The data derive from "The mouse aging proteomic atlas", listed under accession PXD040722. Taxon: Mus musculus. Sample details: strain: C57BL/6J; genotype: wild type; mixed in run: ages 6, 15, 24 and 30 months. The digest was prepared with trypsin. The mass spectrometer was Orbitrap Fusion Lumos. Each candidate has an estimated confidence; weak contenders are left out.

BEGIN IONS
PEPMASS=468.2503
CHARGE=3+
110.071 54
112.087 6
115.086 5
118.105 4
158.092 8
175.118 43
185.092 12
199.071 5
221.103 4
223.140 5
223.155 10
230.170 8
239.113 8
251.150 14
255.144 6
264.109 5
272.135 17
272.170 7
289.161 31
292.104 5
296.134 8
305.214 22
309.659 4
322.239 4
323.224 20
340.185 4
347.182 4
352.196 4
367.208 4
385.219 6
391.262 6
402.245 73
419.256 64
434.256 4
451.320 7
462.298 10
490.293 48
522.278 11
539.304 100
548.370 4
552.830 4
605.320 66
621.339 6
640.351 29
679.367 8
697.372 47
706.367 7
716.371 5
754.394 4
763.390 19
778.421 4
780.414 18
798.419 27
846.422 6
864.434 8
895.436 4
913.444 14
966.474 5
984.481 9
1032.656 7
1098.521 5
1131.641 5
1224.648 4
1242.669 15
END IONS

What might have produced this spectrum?
[+304.2071]-NADTGTHLNR
Certainty: firm

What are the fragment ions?
y1 = 175.12 | y2 = 289.16 | y3 = 402.25 | y4 = 539.30 | y5 = 640.35 | y6 = 697.37 | y7 = 798.42 | y8 = 913.44 | y9 = 984.48 | b1 = 419.26 | b2 = 490.29 | b3 = 605.32 | b4 = 706.37 | b5 = 763.39 | b6 = 864.43 | y1-NH3 = 158.09 | y2-NH3 = 272.14 | y3-NH3 = 385.22 | y4-NH3 = 522.28 | y6-H2O = 679.37 | y6-H2O++ = 340.19 | y7-H2O = 780.41 | y8-H2O = 895.44 | y9-H2O = 966.47 | b6-H2O = 846.42 | a1 = 391.26 | a2 = 462.30 | internal-TH-H2O = 221.10 | internal-HL-CO = 223.16 | internal-TH = 239.11 | internal-HL = 251.15 | internal-GTH = 296.13 | internal-THL = 352.20 | immonium H = 110.07 | immonium R-NH3 = 112.09 | intact tag = 305.21

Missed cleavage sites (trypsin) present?
Zero.